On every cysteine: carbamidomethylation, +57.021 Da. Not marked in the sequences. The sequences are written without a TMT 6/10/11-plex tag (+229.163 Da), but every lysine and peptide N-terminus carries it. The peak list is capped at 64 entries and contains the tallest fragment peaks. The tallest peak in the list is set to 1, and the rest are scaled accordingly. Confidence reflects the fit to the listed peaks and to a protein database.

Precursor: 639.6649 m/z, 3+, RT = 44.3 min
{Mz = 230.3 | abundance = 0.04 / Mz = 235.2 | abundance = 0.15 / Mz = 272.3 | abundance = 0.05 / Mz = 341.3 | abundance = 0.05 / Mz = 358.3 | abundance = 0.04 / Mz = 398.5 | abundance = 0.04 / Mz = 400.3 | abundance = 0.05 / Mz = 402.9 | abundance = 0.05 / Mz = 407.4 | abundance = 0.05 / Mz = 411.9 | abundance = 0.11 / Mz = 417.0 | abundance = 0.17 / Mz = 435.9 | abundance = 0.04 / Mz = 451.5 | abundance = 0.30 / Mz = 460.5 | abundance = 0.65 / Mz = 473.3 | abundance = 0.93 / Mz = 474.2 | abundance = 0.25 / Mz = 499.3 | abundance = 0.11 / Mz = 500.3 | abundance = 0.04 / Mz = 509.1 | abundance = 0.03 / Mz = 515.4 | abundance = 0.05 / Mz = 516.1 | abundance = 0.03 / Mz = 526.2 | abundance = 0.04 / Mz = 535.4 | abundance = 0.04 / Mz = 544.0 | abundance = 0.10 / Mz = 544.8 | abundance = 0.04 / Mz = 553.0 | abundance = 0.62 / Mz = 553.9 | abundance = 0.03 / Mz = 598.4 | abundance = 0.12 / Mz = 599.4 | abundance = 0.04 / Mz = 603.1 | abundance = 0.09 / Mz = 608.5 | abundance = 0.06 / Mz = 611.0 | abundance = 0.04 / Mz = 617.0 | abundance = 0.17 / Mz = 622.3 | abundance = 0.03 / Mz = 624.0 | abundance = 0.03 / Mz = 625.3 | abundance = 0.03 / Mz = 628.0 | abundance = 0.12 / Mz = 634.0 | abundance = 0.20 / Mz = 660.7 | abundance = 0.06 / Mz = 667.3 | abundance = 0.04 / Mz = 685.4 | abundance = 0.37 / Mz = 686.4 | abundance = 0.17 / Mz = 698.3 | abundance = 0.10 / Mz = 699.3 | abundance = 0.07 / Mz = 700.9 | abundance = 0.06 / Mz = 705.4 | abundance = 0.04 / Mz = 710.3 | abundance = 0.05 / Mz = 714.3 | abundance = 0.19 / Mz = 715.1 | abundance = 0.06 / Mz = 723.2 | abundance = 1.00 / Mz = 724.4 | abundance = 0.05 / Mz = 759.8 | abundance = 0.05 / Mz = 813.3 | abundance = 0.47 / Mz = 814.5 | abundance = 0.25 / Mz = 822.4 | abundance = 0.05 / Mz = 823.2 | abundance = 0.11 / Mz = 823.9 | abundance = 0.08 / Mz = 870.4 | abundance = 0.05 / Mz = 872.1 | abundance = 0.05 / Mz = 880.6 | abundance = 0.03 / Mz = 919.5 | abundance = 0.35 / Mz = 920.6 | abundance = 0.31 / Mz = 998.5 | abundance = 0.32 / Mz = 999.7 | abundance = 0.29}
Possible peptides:
* QDPQDGQPHSVVQPR | 0.99
Formula: C78[13C]4H130N25[15N]O27 | Monoisotopic mass: 1915.9703 Da | Precursor mass error: +1.3 ppm | Explained intensity: 70% | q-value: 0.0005 | Protein's organism: Paratrimastix pyriformis | Precursor neutral mass: 1915.973 Da | Stretches of unproven order: P3-Q4
Fragment annotation: {"723.2": "y13++", "473.3": "b2", "460.5": "y8++", "553.0": "y10++", "813.3": "b5", "685.4": "y6", "919.5": "y8", "998.5": "b7", "814.5": "b5 isotope", "474.2": "b2 isotope", "634.0": "precursor-H2O+++", "686.4": "y6 isotope", "617.0": "b9++", "598.4": "y5", "411.9": "y7++", "823.2": "b13++", "499.3": "y4", "544.0": "y10-H2O++", "698.3": "b4", "822.4": "y7", "272.3": "y2", "400.3": "y3", "872.1": "b14++", "870.4": "b6", "500.3": "y4 isotope", "358.3": "b1", "599.4": "y5 isotope"}

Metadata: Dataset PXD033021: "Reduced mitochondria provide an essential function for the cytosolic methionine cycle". The sample derives from Paratrimastix pyriformis. Recorded for this sample: material: cells; tmt channels: differential centrifugation subcellular fractions (LOPIT). The digest was prepared with trypsin. Instrument used: Orbitrap Fusion. Fragmentation used: CID. Expect fragment mass errors of up to 0.5 m/z.